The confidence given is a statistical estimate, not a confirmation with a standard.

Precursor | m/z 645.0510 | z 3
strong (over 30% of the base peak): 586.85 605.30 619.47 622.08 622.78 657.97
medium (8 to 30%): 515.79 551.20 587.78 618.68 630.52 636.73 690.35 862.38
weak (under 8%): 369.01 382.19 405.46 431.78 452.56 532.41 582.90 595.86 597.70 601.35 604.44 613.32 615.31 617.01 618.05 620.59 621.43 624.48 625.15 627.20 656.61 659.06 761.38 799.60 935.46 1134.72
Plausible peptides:
- [TMTpro]-AAATTAAPAAAAAPAK[TMTpro], 85%
Modifications: a TMTpro tag on the N-terminus and a TMTpro tag on K16; Molecular formula: C73[13C]14H147N19[15N]4O25; Monoisotopic mass: 1932.1290 Da; Error: +1.1 ppm; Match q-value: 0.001; Source protein: Large ribosomal subunit protein uL10 (Rplp0, P14869); Position in protein: 282-297
Peak annotations: {"b9++": 515.79, "b10++": 551.20, "b11++": 586.85, "b12-H2O++": 613.32, "y3": 619.47, "y3 iso1": 620.59, "b12++": 622.78, "y12++ or b13++": 657.97, "y4": 690.35, "y5": 761.38, "b7": 862.38}

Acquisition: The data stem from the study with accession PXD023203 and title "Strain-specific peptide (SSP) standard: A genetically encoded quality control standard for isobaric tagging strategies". Species sampled: Mus musculus. Conditions of this sample: material: liver; mixed channels: liver from 8 mouse strains (129S1/SvImJ, A/J, C57BL/6J, CAST/EiJ, NOD/ShiLtJ, NZO/HlLtJ, PWK/PhJ, WSB/EiJ). Protein digestion was performed with trypsin. Measured on Orbitrap Eclipse (CID). Fragment masses are of low resolution, good to about 0.5 m/z.